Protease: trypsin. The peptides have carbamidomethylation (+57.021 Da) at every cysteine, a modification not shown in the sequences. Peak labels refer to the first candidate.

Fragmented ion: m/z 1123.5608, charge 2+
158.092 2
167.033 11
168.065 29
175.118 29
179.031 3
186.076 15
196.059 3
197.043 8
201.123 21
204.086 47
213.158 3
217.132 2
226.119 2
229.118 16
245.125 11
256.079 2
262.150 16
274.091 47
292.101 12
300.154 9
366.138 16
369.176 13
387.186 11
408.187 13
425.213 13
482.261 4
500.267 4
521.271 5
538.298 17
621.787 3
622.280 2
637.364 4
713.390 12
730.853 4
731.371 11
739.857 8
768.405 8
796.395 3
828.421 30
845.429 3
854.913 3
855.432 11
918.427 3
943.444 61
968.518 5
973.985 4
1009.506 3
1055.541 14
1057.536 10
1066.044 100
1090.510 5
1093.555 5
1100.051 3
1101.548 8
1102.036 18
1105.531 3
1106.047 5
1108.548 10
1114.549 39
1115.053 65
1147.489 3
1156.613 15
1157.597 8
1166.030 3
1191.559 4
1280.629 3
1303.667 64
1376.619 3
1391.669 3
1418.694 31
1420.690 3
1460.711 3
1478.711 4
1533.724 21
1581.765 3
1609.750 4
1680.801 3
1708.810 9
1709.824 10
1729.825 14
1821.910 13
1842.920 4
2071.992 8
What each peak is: 1066.044 -> y19 2+; 1115.053 -> p-NH3 2+; 1303.667 -> y11; 943.444 -> b9; 1114.549 -> p-H2O 2+; 1418.694 -> y12; 828.421 -> b8; 175.118 -> y1; 1533.724 -> y13; 201.123 -> a2; 538.298 -> y4; 262.150 -> y2; 229.118 -> b2; 1156.613 -> y10; 1055.541 -> y9; 1729.825 -> y15-NH3; 408.187 -> y3-NH3; 369.176 -> b4-H2O; 425.213 -> y3; 1821.910 -> b17; 713.390 -> b7; 855.432 -> y7; 245.125 -> y2-NH3; 387.186 -> b4; 1709.824 -> b16 isotope; 1057.536 -> y19-NH3 2+; 300.154 -> b3; 1708.810 -> b16; 739.857 -> b14 2+; 768.405 -> y6; 2071.992 -> b19; 521.271 -> y4-NH3; 968.518 -> y8; 1090.510 -> b10; 730.853 -> b14-H2O 2+; 1609.750 -> b15; 1478.711 -> b14; 482.261 -> b5-H2O; 637.364 -> y5; 1191.559 -> b11; 1842.920 -> y16-NH3; 973.985 -> y17 2+; 500.267 -> b5; 1009.506 -> y18 2+; 1391.669 -> b13; 854.913 -> b16 2+; 1460.711 -> b14-H2O; 213.158 -> int(VL); 158.092 -> y1-NH3
Putative IDs:
- DLASLGRDDFTSLSMVLYSR (high)
Modifications: none
Monoisotopic mass: 2245.1049 Da
Precursor mass error: +1.0 ppm
Explained intensity: 72%
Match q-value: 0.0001
Order not fixed by the main ion series: G6-R7